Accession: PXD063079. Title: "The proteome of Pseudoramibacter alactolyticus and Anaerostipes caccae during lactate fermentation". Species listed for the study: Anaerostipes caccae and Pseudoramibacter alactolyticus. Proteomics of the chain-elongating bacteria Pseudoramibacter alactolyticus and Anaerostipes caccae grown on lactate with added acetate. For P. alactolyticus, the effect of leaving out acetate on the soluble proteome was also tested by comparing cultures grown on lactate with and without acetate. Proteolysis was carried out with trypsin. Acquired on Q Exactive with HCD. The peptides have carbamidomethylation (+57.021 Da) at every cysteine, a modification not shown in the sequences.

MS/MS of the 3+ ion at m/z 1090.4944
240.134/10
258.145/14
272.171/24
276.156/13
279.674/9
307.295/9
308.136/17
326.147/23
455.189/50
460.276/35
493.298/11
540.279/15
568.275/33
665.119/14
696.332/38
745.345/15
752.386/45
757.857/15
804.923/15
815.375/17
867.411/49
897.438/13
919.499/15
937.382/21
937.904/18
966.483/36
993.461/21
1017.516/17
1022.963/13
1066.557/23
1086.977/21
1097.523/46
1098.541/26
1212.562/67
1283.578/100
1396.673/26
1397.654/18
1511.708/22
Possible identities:
* TSHEIQKIEM(ox)WDN(deam)EDLADMVDYEALEK	0.55
* TSHEIQKIEM(ox)WDNEDLADMVDYEALEK as its M+1 isotope	0.20
* TSHEIQKIEMW(ox)DN(deam)EDLADMVDYEALEK	0.20
Neutral mass: 3268.461 Da
Labelled peaks, taking the likeliest candidate:
276.156	y2
460.276	y4
752.386	y6
867.411	y7
966.483	y8
1097.523	y9
1212.562	y10
1283.578	y11
1396.673	y12
1511.708	y13
326.147	b3
455.189	b4
568.275	b5
696.332	b6
1066.557	b9
757.857	b12^2
815.375	b13^2
1086.977	b18^2
258.145	y2-H2O
308.136	b3-H2O
919.499	b8-H2O
540.279	a5